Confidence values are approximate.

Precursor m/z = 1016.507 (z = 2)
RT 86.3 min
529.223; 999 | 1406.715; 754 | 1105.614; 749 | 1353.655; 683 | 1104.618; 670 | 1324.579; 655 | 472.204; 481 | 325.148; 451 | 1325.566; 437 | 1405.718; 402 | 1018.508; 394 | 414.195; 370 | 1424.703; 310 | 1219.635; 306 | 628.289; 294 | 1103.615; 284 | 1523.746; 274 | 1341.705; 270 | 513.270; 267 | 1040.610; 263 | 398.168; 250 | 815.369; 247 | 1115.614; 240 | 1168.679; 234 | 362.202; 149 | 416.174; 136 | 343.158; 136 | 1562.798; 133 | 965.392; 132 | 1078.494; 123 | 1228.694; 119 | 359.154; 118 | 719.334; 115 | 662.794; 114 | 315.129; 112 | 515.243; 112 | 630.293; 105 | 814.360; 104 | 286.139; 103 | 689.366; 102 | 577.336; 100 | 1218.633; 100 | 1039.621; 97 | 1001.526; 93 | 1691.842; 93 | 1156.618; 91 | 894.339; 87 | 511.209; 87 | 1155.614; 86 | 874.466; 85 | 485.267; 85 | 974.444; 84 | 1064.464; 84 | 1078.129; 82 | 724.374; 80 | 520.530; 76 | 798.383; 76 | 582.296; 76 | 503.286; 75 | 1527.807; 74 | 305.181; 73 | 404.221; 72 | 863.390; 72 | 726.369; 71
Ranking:
1. (+42.01)-ATQEGVWDPLGLM(+15.99)TLGTGK [35%]
Precursor neutral mass: 2030.999 Da
Peak labels: 286.14 int EGV, 305.18 y3+, 315.13 int QEG, 325.15 b3-H2O+, 343.16 b3+, 359.15 int TQE, 362.20 y4+, 414.20 int QEGV, 416.17 int TQEG, 472.20 b4+, 511.21 b5-H2O+, 529.22 b5+, 628.29 b6+, 814.36 b7+, 1103.62 y11+, 1218.63 y12+

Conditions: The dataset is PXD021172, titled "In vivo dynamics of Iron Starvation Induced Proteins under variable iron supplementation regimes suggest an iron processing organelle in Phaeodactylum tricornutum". Sampled organism(s): Phaeodactylum tricornutum. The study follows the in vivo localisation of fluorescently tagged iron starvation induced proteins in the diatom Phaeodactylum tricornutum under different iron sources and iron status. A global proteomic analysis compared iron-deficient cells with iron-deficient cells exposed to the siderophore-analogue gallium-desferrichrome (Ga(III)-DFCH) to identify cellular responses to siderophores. Sample conditions: material: cells. The proteins were cleaved with trypsin. MS used: Q Exactive Plus.